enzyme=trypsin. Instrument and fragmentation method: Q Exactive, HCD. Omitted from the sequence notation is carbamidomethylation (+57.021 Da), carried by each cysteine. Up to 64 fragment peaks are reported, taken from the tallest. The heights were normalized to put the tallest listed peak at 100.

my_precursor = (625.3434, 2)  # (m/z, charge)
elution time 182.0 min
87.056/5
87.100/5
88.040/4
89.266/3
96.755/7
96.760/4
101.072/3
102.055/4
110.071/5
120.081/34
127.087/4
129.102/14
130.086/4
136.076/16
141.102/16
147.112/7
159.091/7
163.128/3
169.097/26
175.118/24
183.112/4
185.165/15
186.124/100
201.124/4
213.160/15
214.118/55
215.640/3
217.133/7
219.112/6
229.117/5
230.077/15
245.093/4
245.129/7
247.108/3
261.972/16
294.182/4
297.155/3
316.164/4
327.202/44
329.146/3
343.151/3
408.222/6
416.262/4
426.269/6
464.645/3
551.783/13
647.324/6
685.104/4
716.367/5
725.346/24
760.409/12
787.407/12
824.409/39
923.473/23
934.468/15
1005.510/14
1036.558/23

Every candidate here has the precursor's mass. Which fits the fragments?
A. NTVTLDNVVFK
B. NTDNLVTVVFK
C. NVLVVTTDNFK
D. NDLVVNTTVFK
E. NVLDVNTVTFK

Answer: C (NVLVVTTDNFK). b and y ions matched to peaks: 2 for A, 2 for B, 10 for C, 3 for D and 6 for E.

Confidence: firm, 99%
Peak identities: a2 at 186.124 | b2 at 214.118 | b3 at 327.202 | y7 at 824.409 | immonium F at 120.081 | y6 at 725.346 | y9 at 1036.558 | y8 at 923.473 | int(VL) at 213.160 | int(VL-CO) at 185.165 | int(DN) at 230.077 | y1-H2O at 129.102 | y1 at 147.112 | y3 at 408.222 | b4 at 426.269 | a1 at 87.056 | immonium D at 88.040 | int(VT) at 201.124 | int(VT-H2O) at 183.112 | y2 at 294.182 | y1-NH3 at 130.086
Likely interfering peptide: FPAFANADIQR [z=2] - y1 at 175.118 | b2 at 245.129 | b3 at 316.164 | y3 at 416.262 | y6 at 716.367 | y7 at 787.407 | y8 at 934.468 | y9 at 1005.510